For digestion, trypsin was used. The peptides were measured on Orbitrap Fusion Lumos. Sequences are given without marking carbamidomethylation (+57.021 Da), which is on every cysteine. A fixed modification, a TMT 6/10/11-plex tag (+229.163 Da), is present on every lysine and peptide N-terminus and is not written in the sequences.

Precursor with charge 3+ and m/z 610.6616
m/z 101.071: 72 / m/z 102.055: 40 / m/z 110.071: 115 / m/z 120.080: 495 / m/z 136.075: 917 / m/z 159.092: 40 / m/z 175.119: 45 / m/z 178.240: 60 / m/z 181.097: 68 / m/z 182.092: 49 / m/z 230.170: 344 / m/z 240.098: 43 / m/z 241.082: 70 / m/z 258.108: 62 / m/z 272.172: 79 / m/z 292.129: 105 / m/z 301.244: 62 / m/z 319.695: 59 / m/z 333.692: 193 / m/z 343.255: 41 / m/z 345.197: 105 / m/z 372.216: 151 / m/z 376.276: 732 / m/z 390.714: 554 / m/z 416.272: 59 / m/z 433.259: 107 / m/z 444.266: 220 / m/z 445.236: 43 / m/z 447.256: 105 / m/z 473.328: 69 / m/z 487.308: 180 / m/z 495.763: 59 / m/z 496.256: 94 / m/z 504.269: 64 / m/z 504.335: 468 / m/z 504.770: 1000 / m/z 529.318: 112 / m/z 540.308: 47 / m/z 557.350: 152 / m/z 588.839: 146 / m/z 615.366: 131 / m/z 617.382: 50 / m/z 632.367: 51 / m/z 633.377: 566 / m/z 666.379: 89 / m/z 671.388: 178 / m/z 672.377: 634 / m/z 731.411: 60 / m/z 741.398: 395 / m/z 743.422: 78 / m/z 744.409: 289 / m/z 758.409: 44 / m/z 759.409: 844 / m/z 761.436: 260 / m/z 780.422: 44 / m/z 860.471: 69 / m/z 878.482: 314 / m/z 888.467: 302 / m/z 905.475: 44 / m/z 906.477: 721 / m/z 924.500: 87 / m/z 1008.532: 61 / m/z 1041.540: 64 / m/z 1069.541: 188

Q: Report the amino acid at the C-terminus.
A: Lysine, K.

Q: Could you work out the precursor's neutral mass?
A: Using (m/z − 1.00728) × 3, the mass is 1828.963 Da.

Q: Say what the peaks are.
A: 101.071 is Imm-Q; 102.055 is Imm-E; 120.080 is Imm-F; 136.075 is Imm-Y; 230.170 is whole tag; 240.098 is internal QE-H2O; 258.108 is internal QE; 292.129 is internal YQ; 345.197 is b1; 372.216 is y4-H2O++; 376.276 is y1; 416.272 is a2; 444.266 is b2; 487.308 is y2-NH3; 504.335 is y2; 557.350 is b3; 615.366 is y3-H2O; 633.377 is y3; 672.377 is b4; 731.411 is a5; 741.398 is b5-H2O; 743.422 is y4-H2O; 744.409 is y4-NH3; 759.409 is b5; 761.436 is y4; 878.482 is a6; 888.467 is b6-H2O; 906.477 is b6; 924.500 is y5; 1041.540 is a7; 1069.541 is b7

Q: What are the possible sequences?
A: DVIDSFYQEQK, probability 0.99

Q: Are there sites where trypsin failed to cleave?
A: None were missed.

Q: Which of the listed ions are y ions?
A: y1, y2, y3, y4 and y5.